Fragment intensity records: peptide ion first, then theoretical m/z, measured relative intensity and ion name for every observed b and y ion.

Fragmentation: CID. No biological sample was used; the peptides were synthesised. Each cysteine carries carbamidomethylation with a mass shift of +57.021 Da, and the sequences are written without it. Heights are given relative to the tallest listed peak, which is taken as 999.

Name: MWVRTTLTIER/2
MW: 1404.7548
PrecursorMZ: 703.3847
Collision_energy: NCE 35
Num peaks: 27
304.162 40 y2
316.192 8 y5++
318.127 257 b2
337.676 3 b5++
388.200 15 b6++
417.195 166 b3
417.240 166 y7++
417.246 166 y3
495.265 98 b8++
495.291 98 y8++
518.293 142 y4
544.825 90 y9++
573.297 213 b4
616.329 51 b10++
631.377 203 y5
637.864 94 y10++
674.344 122 b5
732.425 246 y6
775.392 47 b6
833.473 679 y7
888.476 194 b7
989.524 288 b8
989.574 288 y8
1088.642 18 y9
1102.608 332 b9
1231.650 999 b10
1274.722 10 y10

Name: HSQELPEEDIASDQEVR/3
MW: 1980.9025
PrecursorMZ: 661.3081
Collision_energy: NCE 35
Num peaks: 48
202.119 1 y3++
225.098 3 b2
241.603 1 b4++
274.187 64 y2
298.145 5 b5++
323.661 6 y5++
353.157 7 b3
367.177 7 y6++
402.696 116 y7++
403.230 116 y3
411.193 10 b7++
459.238 38 y8++
475.714 23 b8++
482.199 26 b4
516.751 34 y9++
531.289 115 y4
533.228 203 b9++
581.273 45 y10++
589.770 774 b10++
595.283 374 b5
625.288 999 b11++
645.794 23 y11++
646.315 258 y5
668.804 41 b12++
692.336 8 b6
694.320 111 y12++
726.318 59 b13++
733.348 620 y6
750.862 20 y13++
790.347 112 b14++
804.385 644 y7
815.384 10 y14++
821.379 31 b7
854.868 245 b15++
879.413 15 y15++
904.403 607 b16++
917.469 42 y8
922.929 12 y16++
950.421 40 b8
1032.496 21 y9
1065.448 336 b9
1161.538 4 y10
1178.532 55 b10
1249.570 17 b11
1290.581 1 y11
1336.602 3 b12
1387.634 3 y12
1451.629 3 b13

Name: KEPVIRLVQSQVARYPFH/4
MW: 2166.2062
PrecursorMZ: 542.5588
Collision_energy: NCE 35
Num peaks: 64
156.077 64 y1
178.102 1 b3++
240.459 194 y5+++
241.822 28 b6+++
258.145 40 b2
264.138 1 y6+++
282.134 3 y4++
284.179 3 b5++
297.161 4 y7+++
303.145 12 y2
312.539 2 b8+++
355.198 9 b3
355.226 9 b9+++
360.185 4 y5++
362.229 11 b6++
368.858 3 y9+++
384.236 6 b10+++
395.703 23 y6++
400.198 39 y3
411.544 8 y10+++
418.771 6 b7++
444.567 4 y11+++
445.238 19 y7++
454.266 14 b4
459.945 18 b12+++
468.305 22 b8++
482.261 4 y12+++
483.624 6 b13+++
509.267 13 y8++
532.335 33 b9++
534.295 314 y13+++
535.658 16 b14+++
552.783 19 y9++
563.261 21 y4
567.350 25 b5
571.990 40 y14+++
575.851 17 b10++
605.013 47 y15+++
616.812 51 y10++
622.363 69 b16+++
639.880 72 b11++
666.346 241 y11++
680.378 999 y17+++
689.414 22 b12++
719.362 13 y5
722.888 22 y12++
723.451 34 b6
724.933 11 b13++
790.399 89 y6
800.939 6 y13++
802.983 6 b14++
836.535 3 b7
857.481 39 y14++
884.515 28 b15++
889.468 54 y7
907.015 9 y15++
935.604 6 b8
955.542 2 y16++
1006.576 1 b17++
1017.526 4 y8
1063.662 1 b9
1104.558 12 y9
1150.694 1 b10
1232.617 1 y10

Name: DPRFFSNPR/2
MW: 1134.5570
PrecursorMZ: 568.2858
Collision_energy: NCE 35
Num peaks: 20
175.119 1 y1
213.087 1 b2
237.127 1 y4++
272.172 1 y2
332.166 1 b5++
369.188 1 b3
386.215 1 y3
432.704 1 b7++
462.246 2 y7++
473.247 1 y4
481.230 1 b8++
510.772 999 y8++
516.257 1 b4
620.315 1 y5
663.325 1 b5
750.357 1 b6
767.383 1 y6
864.400 1 b7
923.485 1 y7
961.453 1 b8

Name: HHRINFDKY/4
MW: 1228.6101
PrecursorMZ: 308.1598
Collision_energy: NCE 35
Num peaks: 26
138.066 19 b2++
144.414 4 b3+++
155.592 2 y2++
182.081 43 y1
182.108 43 b4+++
213.105 11 y3++
216.117 54 b3++
220.123 103 b5+++
269.145 25 b6+++
272.659 58 b4++
275.125 20 b2
286.639 317 y4++
310.176 26 y2
319.171 1 y7+++
329.680 999 b5++
343.661 5 y5++
400.203 13 y6++
403.214 320 b6++
425.203 240 y3
431.226 5 b3
460.728 27 b7++
478.253 9 y7++
544.310 1 b4
572.271 14 y4
686.314 1 y5
799.398 1 y6

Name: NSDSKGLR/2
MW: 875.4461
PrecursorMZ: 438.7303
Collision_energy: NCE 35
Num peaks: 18
175.119 165 y1
202.082 305 b2
237.163 10 y4++
280.679 285 y5++
288.203 55 y2
295.132 7 b6++
317.109 130 b3
338.193 377 y6++
345.224 710 y3
381.709 999 y7++
404.141 196 b4
473.319 183 y4
532.236 28 b5
560.352 660 y5
589.258 16 b6
675.378 661 y6
702.342 85 b7
762.410 87 y7

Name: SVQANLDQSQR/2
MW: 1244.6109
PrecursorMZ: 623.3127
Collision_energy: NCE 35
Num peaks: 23
175.119 6 y1
187.108 21 b2
303.178 56 y2
315.166 132 b3
317.151 1 y5++
386.203 105 b4
390.210 313 y3
430.715 4 y7++
466.233 17 y8++
500.246 83 b5
518.268 193 y4
530.263 999 y9++
579.797 31 y10++
613.330 202 b6
633.295 588 y5
728.357 90 b7
746.379 235 y6
856.416 136 b8
860.422 343 y7
931.459 351 y8
943.448 42 b9
1059.518 70 y9
1071.506 64 b10

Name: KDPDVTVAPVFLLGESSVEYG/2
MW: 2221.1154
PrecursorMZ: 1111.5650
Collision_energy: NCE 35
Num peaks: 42
341.182 2 b3
368.145 13 y3
456.209 20 b4
467.214 18 y4
554.246 19 y5
555.277 180 b5
585.314 5 b11++
641.278 61 y6
656.325 72 b6
698.398 51 b13++
755.393 600 b7
770.320 20 y7
791.430 44 b15++
826.430 999 b8
827.342 564 y8
834.946 34 b16++
878.462 23 b17++
923.483 46 b9
927.996 44 b18++
940.426 143 y9
992.517 204 b19++
1022.552 233 b10
1053.510 87 y10
1074.049 302 b20++
1169.620 150 b11
1200.578 113 y11
1282.704 207 b12
1299.647 10 y12
1395.788 368 b13
1396.699 799 y13
1452.810 45 b14
1467.737 391 y14
1566.805 25 y15
1581.852 105 b15
1667.853 68 y16
1668.884 118 b16
1755.916 24 b17
1766.921 6 y17
1854.985 51 b18
1881.948 1 y18
1979.001 30 y19
1984.027 2 b19

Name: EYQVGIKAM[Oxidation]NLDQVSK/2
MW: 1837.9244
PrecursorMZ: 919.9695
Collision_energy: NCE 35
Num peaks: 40
293.113 15 b2
333.213 115 y3
421.172 234 b3
445.243 62 b8++
461.272 471 y4
475.734 22 y8++
511.253 33 y9++
520.240 71 b4
575.300 63 y10++
576.299 257 y5
577.262 188 b5
631.842 71 y11++
632.324 48 b11++
660.353 198 y12++
689.383 232 y6
690.346 417 b6
709.887 254 y13++
753.867 100 b13++
773.917 223 y14++
803.401 328 b14++
803.426 328 y7
818.441 82 b7
846.917 101 b15++
855.448 799 y15++
889.478 420 b8
950.461 182 y8
1021.498 816 y9
1036.513 69 b9
1149.593 999 y10
1150.556 471 b10
1262.677 148 y11
1263.640 180 b11
1319.699 749 y12
1378.667 600 b12
1418.767 183 y13
1506.726 88 b13
1546.826 9 y14
1605.794 161 b14
1692.826 29 b15
1709.889 2 y15